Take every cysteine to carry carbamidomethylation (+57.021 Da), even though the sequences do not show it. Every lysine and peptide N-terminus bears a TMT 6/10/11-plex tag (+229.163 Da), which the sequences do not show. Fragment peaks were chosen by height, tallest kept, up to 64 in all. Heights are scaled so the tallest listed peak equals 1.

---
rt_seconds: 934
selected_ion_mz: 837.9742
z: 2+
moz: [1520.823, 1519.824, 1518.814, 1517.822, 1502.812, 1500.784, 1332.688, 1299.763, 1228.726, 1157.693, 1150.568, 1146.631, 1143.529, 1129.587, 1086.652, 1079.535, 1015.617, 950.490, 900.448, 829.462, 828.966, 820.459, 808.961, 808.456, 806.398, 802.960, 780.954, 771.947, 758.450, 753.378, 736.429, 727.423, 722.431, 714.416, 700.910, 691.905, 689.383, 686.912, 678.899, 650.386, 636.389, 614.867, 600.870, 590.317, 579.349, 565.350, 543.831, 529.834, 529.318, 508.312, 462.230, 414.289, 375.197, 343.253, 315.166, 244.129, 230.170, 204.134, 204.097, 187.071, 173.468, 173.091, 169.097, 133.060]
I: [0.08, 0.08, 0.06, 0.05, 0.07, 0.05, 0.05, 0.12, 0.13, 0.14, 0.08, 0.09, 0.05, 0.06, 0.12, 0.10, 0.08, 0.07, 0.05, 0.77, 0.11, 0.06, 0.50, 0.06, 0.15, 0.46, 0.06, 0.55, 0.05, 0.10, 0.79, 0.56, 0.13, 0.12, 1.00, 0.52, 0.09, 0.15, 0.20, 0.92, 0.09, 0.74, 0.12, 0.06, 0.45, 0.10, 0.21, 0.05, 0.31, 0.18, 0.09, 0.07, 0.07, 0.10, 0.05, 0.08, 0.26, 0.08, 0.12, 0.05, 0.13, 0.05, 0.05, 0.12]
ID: LADKEAAAATAAN
Est. probability: 99%
Modifications: only the fixed ones; Mass error: -0.9 ppm; Backbone bonds with an ion: 11 of 12; Protein match: HTH La-type RNA-binding domain-containing protein (CTHT_0009940, G0S0G5); Residues: 1039-1051; Measured neutral mass: 1673.934 Da
Annotated peaks:
ion	m/z
y1	133.060
int. AT	173.091
y2-NH3	187.071
y2	204.097
cleaved tag	230.170
int. AAT	244.129
int. AAAT	315.166
b1	343.253
b2	414.289
b3	529.318
b6++	543.831
b7++	579.349
b8++	614.867
b9++	650.386
b10-H2O++	691.905
b10++	700.910
b11-H2O++	727.423
b11++	736.429
b12++	771.947
p-H2O++	828.966
p-NH3++	829.462
b5	1015.617
b6	1086.652
y10	1146.631
b7	1157.693
b8	1228.726
b9	1299.763
y12	1332.688

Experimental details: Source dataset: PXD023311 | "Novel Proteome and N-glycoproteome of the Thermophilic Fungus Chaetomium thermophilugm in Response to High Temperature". The origin of the sample is Thermochaetoides thermophila. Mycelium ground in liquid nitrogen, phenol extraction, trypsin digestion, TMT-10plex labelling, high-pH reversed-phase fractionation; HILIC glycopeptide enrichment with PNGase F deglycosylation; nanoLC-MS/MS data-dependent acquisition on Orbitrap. Recorded for this sample: strain: CGMCC 3.17990; material: mycelium; medium: CCM medium; time: 3 days growth; temperature: 30, 50 and 55 °C mixed in one TMT set; fraction: 13. Enzyme used for proteolysis: trypsin. Peptides were fragmented with HCD and the spectra were recorded on Q Exactive Plus.